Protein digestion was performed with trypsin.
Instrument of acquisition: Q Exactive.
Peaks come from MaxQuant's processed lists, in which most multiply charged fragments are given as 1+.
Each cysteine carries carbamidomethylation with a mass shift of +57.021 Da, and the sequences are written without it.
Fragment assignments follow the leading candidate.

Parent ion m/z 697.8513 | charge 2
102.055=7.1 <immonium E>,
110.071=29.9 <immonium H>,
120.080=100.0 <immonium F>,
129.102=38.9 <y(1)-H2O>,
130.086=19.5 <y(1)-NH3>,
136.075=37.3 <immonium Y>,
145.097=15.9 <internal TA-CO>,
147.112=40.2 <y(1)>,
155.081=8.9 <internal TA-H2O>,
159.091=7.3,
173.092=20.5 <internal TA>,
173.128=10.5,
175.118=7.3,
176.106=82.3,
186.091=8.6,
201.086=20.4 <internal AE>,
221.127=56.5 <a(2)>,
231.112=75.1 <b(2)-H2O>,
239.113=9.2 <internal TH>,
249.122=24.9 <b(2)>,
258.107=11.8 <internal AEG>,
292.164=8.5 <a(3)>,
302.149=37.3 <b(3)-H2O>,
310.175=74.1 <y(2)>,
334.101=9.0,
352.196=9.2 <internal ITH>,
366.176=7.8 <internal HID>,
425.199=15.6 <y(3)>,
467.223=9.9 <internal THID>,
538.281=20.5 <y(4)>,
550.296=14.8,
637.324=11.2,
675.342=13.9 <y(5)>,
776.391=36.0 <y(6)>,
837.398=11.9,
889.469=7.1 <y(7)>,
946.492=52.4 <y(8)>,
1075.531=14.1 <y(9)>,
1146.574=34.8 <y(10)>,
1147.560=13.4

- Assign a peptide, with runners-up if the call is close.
  FTAEGITHIDYK
Estimated probability: 0.99

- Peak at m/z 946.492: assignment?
  mz=946.492; ion=y(8); description=the last 8 residues (GITHIDYK), charge 1+

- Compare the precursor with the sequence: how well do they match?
  The deviation from the calculated m/z of 697.8512 is +0.2 ppm.

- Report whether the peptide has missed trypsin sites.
  No missed cleavages.

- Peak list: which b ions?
  b2.